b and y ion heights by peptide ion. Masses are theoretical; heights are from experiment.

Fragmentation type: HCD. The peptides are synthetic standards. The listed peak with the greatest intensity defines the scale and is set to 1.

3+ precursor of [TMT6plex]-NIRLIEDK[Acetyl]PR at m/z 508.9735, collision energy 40
1083.636 : 0.040 [b7]
912.515 : 0.120 [y7]
799.431 : 0.140 [y6]
686.347 : 0.280 [y5]
675.901 : 0.030 [b9++]
627.374 : 0.110 [b8++]
591.354 : 0.030 [y9++]
557.304 : 0.190 [y4]
542.322 : 1.000 [b7++]
534.812 : 0.020 [y8++]
484.808 : 0.100 [b6++]
457.297 : 0.200 [b2]
442.277 : 0.610 [y3]
363.745 : 0.020 [b4++]
344.213 : 0.230 [b1]
307.203 : 0.230 [b3++]
272.172 : 0.160 [y2]
175.119 : 0.470 [y1]

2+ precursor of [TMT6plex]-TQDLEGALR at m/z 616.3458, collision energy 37
1057.573 : 0.200 [b8]
944.489 : 0.530 [b7]
901.474 : 0.180 [y8]
873.452 : 0.490 [b6]
816.430 : 0.320 [b5]
773.415 : 0.140 [y7]
687.387 : 0.280 [b4]
658.388 : 0.860 [y6]
574.303 : 1.000 [b3]
545.304 : 0.080 [y5]
459.276 : 0.120 [b2]
416.262 : 0.590 [y4]
359.240 : 0.030 [y3]
331.218 : 0.190 [b1]
288.203 : 0.060 [y2]
175.119 : 0.790 [y1]

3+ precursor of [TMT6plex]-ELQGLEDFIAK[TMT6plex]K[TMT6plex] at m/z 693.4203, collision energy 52
1161.599 : 0.010 [b8]
1014.531 : 0.120 [b7]
899.504 : 0.030 [b6]
804.571 : 0.040 [y3]
770.461 : 0.050 [b5]
733.534 : 0.030 [y2]
657.377 : 0.240 [b4]
600.355 : 0.190 [b3]
532.865 : 0.020 [y5++]
472.297 : 0.270 [b2]
402.789 : 0.020 [y3++]
376.276 : 0.290 [y1]
359.213 : 1.000 [b1]

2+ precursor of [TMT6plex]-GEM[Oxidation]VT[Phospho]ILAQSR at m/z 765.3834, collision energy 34
1069.520 : 0.080 [b7]
687.415 : 1.000 [y6]
662.338 : 0.190 [b4]
563.270 : 0.210 [b3]
461.247 : 0.530 [y4]
416.234 : 0.860 [b2]
390.210 : 0.210 [y3]
287.192 : 0.290 [b1]
262.151 : 0.270 [y2]
175.119 : 0.670 [y1]

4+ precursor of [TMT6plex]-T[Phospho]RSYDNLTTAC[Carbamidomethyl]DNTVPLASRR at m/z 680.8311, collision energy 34
1077.516 : 0.020 [y19++]
1034.000 : 0.020 [y18++]
952.468 : 0.030 [y17++]
932.408 : 0.030 [b5]
911.387 : 0.080 [b13++]
894.955 : 0.320 [y16++]
854.366 : 0.170 [b12++]
837.933 : 0.070 [y15++]
798.494 : 0.040 [y7]
796.852 : 0.090 [b11++]
781.391 : 0.290 [y14++]
770.713 : 0.030 [y20+++]
730.867 : 0.300 [y13++]
716.837 : 0.090 [b10++]
699.426 : 1.000 [y6]
644.825 : 0.170 [y11++]
630.795 : 0.060 [b8++]
602.373 : 0.060 [y5]
580.271 : 0.170 [b7++]
567.285 : 0.020 [b2]
564.810 : 0.090 [y10++]
523.729 : 0.160 [b6++]
507.296 : 0.760 [y9++]
489.289 : 0.070 [y4]
466.707 : 0.300 [b5++]
450.275 : 0.070 [y8++]
411.184 : 0.040 [b1]
409.194 : 0.040 [b4++]
399.751 : 0.130 [y7++]
350.217 : 0.930 [y6++]
331.220 : 0.020 [y2]
327.662 : 0.020 [b3++]
284.146 : 0.050 [b2++]
245.148 : 0.010 [y4++]
175.119 : 0.370 [y1]

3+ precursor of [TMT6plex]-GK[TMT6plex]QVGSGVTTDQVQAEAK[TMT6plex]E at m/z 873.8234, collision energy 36
1616.901 : 0.020 [b12]
1488.842 : 0.050 [b11]
1448.743 : 0.030 [y11]
1347.695 : 0.030 [y10]
1272.768 : 0.040 [b9]
1246.648 : 0.050 [y9]
1171.720 : 0.090 [b8]
1131.621 : 0.070 [y8]
1072.651 : 0.090 [b7]
1022.557 : 0.020 [b16++]
1015.630 : 0.060 [b6]
1003.562 : 0.190 [y7]
958.036 : 0.030 [b15++]
928.598 : 0.040 [b5]
922.518 : 0.070 [b14++]
904.494 : 0.400 [y6]
871.577 : 0.080 [b4]
858.488 : 0.140 [b13++]
846.436 : 0.020 [y14++]
808.954 : 0.520 [b12++]
776.435 : 0.480 [y5]
772.508 : 0.080 [b3]
744.925 : 1.000 [b11++]
705.398 : 0.360 [y4]
687.411 : 0.140 [b10++]
644.450 : 0.050 [b2]
636.887 : 0.300 [b9++]
586.364 : 0.370 [b8++]
576.355 : 0.430 [y3]
536.829 : 0.480 [b7++]
508.319 : 0.140 [b6++]
505.318 : 0.230 [y2]
464.803 : 0.090 [b5++]
436.292 : 0.120 [b4++]
386.758 : 0.110 [b3++]
322.728 : 0.010 [b2++]
287.192 : 0.030 [b1]

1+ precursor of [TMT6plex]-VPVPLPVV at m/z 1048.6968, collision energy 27
931.618 : 0.160 [b7]
832.549 : 0.010 [b6]
735.497 : 0.780 [b5]
720.465 : 0.730 [y7]
623.413 : 0.010 [y6]
622.413 : 0.030 [b4]
525.360 : 1.000 [b3]
524.344 : 0.510 [y5]
427.292 : 0.010 [y4]
426.291 : 0.050 [b2]
329.239 : 0.480 [b1]
314.207 : 0.310 [y3]

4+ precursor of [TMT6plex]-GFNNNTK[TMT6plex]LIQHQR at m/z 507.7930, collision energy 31
877.437 : 0.020 [b6]
794.964 : 0.050 [b10++]
794.463 : 0.320 [y6]
776.389 : 0.110 [b5]
740.931 : 0.060 [y10++]
730.935 : 0.090 [b9++]
683.909 : 0.260 [y9++]
681.379 : 0.440 [y5]
674.393 : 0.370 [b8++]
662.346 : 0.400 [b4]
626.888 : 0.510 [y8++]
618.684 : 0.030 [b12+++]
617.851 : 0.580 [b7++]
576.364 : 0.610 [y7++]
575.998 : 0.010 [b11+++]
568.295 : 1.000 [y4]
548.303 : 0.440 [b3]
494.290 : 0.030 [y10+++]
456.275 : 0.030 [y9+++]
440.236 : 0.410 [y3]
434.260 : 0.320 [b2]
418.261 : 0.020 [y8+++]
397.735 : 0.070 [y6++]
384.579 : 0.020 [y7+++]
341.193 : 0.080 [y5++]
303.178 : 0.130 [y2]
287.192 : 0.120 [b1]
284.651 : 0.030 [y4++]
220.622 : 0.070 [y3++]
175.119 : 0.120 [y1]

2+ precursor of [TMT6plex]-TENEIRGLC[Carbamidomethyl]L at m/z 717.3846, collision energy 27
1103.551 : 0.101 [y9]
974.509 : 0.174 [y8]
860.466 : 0.058 [y7]
731.423 : 1.000 [y6]
703.346 : 0.928 [b4]
651.837 : 0.536 [b9++]
618.339 : 0.072 [y5]
574.303 : 0.101 [b3]
571.822 : 0.174 [b8++]
515.280 : 0.058 [b7++]
486.769 : 0.609 [b6++]
460.260 : 0.333 [b2]
331.218 : 0.203 [b1]
292.133 : 0.507 [y2]

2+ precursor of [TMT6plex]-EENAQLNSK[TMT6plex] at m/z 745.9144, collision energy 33
1132.616 : 0.667 [y8]
1115.553 : 0.286 [b8]
1028.521 : 0.428 [b7]
1003.573 : 0.524 [y7]
914.478 : 0.524 [b6]
889.530 : 0.476 [y6]
818.493 : 0.571 [y5]
801.394 : 0.952 [b5]
690.435 : 0.714 [y4]
673.335 : 0.476 [b4]
602.298 : 0.524 [b3]
577.351 : 0.905 [y3]
488.255 : 0.905 [b2]
463.308 : 0.619 [y2]
376.276 : 0.667 [y1]
359.213 : 1.000 [b1]

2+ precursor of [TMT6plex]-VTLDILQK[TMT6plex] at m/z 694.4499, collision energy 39
1059.661 : 0.180 [y7]
1012.624 : 0.070 [b7]
958.613 : 0.070 [y6]
884.565 : 0.170 [b6]
845.529 : 0.160 [y5]
771.481 : 0.280 [b5]
730.502 : 0.340 [y4]
658.397 : 1.000 [b4]
617.418 : 0.360 [y3]
543.370 : 0.140 [b3]
504.334 : 0.440 [y2]
430.286 : 0.360 [b2]
376.276 : 0.570 [y1]
329.239 : 0.640 [b1]